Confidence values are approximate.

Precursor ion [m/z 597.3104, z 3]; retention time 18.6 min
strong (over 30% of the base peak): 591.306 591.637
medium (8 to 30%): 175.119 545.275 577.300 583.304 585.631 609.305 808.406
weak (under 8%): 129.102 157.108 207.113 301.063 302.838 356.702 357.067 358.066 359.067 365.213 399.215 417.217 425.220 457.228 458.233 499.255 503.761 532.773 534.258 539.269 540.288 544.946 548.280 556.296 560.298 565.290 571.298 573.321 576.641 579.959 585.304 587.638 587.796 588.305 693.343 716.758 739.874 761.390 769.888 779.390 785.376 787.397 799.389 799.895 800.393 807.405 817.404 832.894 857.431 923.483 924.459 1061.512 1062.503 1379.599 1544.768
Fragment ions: 157.108 y1-H2O | 175.119 y1 | 417.217 y3 | 425.220 b7²⁺ | 545.275 y14³⁺ | 556.296 y4-NH3 | 573.321 y4 | 591.306 prec-H2O³⁺ | 591.637 prec-NH3³⁺ | 609.305 b11²⁺ | 799.895 b14-NH3²⁺ | 800.393 b14-NH3²⁺ 13C | 808.406 b14²⁺ | 817.404 y14²⁺ | 923.483 y8-H2O | 924.459 y8-NH3
Sequences that fit: {"RSFSSQRPGVDRQNR": 0.90}
Chemical formula: C72H120N30O24
Matched intensity: 61%
Backbone bonds with an ion: 5 of 14
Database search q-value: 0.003
Protein: Protein PRRC2C (Prrc2c, Q3TLH4)
Observed mass: 1788.909 Da
Order taken from the database: S2-R7, P8-D11, Q13-N14

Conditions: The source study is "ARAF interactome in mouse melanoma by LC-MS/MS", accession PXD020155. The sample comes from Mus musculus. The proteins had been digested by trypsin. Instrument: Q Exactive HF-X (fragmentation by HCD).